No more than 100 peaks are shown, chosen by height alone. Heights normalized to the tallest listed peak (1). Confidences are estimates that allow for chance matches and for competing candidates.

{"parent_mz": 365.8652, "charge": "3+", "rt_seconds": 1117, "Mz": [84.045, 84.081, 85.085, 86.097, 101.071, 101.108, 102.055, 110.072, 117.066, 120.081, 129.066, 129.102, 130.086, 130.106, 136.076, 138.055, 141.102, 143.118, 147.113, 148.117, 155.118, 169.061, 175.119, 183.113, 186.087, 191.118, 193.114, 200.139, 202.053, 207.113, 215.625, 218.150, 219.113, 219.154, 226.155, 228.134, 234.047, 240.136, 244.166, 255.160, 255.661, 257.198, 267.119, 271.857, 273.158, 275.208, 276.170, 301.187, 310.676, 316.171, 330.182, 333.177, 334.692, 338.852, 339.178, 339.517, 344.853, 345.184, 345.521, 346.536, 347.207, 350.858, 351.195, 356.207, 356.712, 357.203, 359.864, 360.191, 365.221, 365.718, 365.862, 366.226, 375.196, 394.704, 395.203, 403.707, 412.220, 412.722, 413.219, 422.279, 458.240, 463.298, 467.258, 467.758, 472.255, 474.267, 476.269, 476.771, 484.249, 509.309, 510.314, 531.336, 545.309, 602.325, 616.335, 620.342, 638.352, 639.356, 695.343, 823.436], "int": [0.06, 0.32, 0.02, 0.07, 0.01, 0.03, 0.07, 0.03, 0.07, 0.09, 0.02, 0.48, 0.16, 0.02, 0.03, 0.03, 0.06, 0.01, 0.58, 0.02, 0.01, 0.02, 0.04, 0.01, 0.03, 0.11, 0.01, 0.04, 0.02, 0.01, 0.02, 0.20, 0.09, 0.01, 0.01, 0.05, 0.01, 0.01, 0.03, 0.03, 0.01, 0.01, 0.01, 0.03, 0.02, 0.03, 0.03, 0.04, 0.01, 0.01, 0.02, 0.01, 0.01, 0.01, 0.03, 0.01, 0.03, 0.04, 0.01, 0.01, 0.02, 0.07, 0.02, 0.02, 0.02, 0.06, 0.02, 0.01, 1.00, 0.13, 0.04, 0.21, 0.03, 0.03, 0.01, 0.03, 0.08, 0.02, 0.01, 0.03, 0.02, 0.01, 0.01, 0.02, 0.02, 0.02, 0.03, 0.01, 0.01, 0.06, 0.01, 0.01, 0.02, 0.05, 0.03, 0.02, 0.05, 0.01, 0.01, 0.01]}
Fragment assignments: 147.113 (y1); 275.208 (y2); 422.279 (y3); 509.309 (y4); 255.160 (y4++); 638.352 (y5); 823.436 (y7); 412.220 (y7++); 476.269 (y8++); 273.158 (b2); 330.182 (b3); 458.240 (b4); 129.102 (y1-H2O); 130.086 (y1-NH3); 257.198 (y2-H2O); 620.342 (y5-H2O); 310.676 (y5-H2O++); 375.196 (y6-NH3++); 403.707 (y7-NH3++); 467.258 (y8-H2O++); 467.758 (y8-NH3++); 117.066 (a1); 359.864 (parent-H2O+++); 360.191 (parent-NH3+++); 84.045 (imm. E-H2O); 84.081 (imm. K-NH3); 101.071 (imm. Q); 101.108 (imm. K); 102.055 (imm. E); 120.081 (imm. F); 85.085 (imm. K-NH3 isotope); 130.106 (y1-H2O isotope); 148.117 (y1 isotope); 255.661 (y4++ isotope); 412.722 (y7++ isotope); 476.771 (y8++ isotope); 510.314 (y4 isotope); 639.356 (y5 isotope)
Best match: [+57.0215]-SKGQESFKK - favoured, 80% or SK[+57.0215]GQESFKK - outside chance, 5%
Positional isomers that this scan does not fully resolve.

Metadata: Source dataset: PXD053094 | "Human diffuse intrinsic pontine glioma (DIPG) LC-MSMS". The biological material was derived from Homo sapiens. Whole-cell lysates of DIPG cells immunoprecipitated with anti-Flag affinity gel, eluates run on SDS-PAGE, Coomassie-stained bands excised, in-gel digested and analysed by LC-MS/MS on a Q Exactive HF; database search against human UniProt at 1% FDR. Recorded for this sample: material: anti-Flag immunoprecipitate from whole-cell lysate; extract: Flag affinity pull-down, SDS-PAGE gel bands. Proteolytic enzyme: trypsin. Setup: Q Exactive HF, HCD.